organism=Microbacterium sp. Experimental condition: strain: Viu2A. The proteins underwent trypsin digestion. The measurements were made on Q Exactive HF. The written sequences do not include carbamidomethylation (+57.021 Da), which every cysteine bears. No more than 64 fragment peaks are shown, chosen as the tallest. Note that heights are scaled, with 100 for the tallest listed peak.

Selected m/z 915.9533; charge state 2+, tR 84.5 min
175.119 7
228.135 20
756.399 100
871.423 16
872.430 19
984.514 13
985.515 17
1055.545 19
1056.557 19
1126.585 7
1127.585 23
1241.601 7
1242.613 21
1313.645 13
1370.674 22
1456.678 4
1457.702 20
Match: GGIFSGADAALDPQEQVR
Match confidence: 99%
PTMs: none
Calculated mass: 1829.8908 Da
Bond coverage: 9 of 17
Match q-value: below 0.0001
From protein: Carbamoyl phosphate synthase small chain (carA, A0A4Y4B5E5)
Location: 144-161
Order taken from the database: G1-I3, S5-A7, P13-V17
Peaks accounted for: y1 (175.119); b3 (228.135); y6 (756.399); y7 (871.423); y8 (984.514); y9 (1055.545); y9 iso1 (1056.557); y10 (1126.585); y11 (1241.601); y14 (1456.678)